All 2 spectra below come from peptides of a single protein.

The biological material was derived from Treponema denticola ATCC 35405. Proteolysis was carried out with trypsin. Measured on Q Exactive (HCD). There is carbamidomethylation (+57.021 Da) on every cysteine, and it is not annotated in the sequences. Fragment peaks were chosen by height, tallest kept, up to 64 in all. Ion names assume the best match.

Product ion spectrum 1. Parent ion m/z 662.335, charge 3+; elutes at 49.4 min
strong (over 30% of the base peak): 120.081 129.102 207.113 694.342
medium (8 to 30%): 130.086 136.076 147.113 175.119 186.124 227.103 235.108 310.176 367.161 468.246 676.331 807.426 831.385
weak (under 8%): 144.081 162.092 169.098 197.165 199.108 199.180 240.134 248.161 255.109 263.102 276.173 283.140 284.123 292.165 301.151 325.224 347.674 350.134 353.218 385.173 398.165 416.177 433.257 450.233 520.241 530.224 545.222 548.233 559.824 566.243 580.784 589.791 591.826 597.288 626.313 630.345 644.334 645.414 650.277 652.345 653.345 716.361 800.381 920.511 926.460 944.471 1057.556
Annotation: {"147.113": "y1 +K", "310.176": "y2 +Y", "468.246": "y4 +GT", "597.288": "y5 +E", "694.342": "y6 +P", "347.674": "y6^2", "807.426": "y7 +L", "920.511": "y8 +L", "235.108": "b2 +SF", "350.134": "b3 +D", "650.277": "b6 +GKD", "589.791": "b11^2", "129.102": "y1-H2O", "130.086": "y1-NH3", "292.165": "y2-H2O", "450.233": "y4-H2O", "676.331": "y6-H2O", "580.784": "b11-H2O^2", "207.113": "a2", "186.124": "internal GK", "199.108": "internal PE-CO", "227.103": "internal PE", "263.102": "internal FD", "284.123": "internal PEG", "301.151": "internal DGK", "385.173": "internal PEGT", "416.177": "internal DGKD", "548.233": "internal PEGTY", "120.081": "immonium F", "136.076": "immonium Y"}
Peptide call: SFDGKDETGKLLPEGTYK (99%)

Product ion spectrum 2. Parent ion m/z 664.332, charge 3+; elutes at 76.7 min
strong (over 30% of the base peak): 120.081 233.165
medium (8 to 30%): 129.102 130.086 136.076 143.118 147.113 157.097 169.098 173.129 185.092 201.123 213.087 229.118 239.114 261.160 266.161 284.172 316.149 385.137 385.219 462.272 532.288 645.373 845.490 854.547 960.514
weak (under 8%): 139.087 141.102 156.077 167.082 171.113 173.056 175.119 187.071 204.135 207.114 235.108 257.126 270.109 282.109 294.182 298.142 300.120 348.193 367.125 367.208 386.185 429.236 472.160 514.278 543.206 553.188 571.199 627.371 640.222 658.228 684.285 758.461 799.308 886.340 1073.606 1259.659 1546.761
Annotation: {"147.113": "y1 +K", "284.172": "y2 +H", "385.219": "y3 +T", "532.288": "y4 +F", "645.373": "y5 +I", "758.461": "y6 +I", "845.490": "y7 +S", "960.514": "y8 +D", "1073.606": "y9 +L", "1259.659": "y11 +GE", "261.160": "b2 +LF", "348.193": "b3 +S", "129.102": "y1-H2O", "130.086": "y1-NH3", "266.161": "y2-H2O", "367.208": "y3-H2O", "514.278": "y4-H2O", "233.165": "a2", "157.097": "internal SP-CO", "167.082": "internal SP-H2O", "173.056": "internal DG", "173.129": "internal SI-CO", "185.092": "internal SP", "187.071": "internal GE", "201.123": "internal SI", "207.114": "internal FS-CO", "213.087": "internal PD", "229.118": "internal LD", "235.108": "internal FS", "239.114": "internal TH", "270.109": "internal PDG", "282.109": "internal SPD-H2O", "298.142": "internal LDS-H2O", "300.120": "internal SPD", "316.149": "internal LDS", "385.137": "internal PDGD", "386.185": "internal FTH", "429.236": "internal LDSI", "571.199": "internal PDGDGE", "120.081": "immonium F"}
Peptide call: LFSPDGDGELDSIIFTHK (99%)

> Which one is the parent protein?
OmpA family protein (TDE_2028, Q73L37).

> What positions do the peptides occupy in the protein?
SFDGKDETGKLLPEGTYK (616-633), LFSPDGDGELDSIIFTHK (670-687).

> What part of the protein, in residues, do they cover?
The protein has 1338 residues and they cover 36 of them (3%).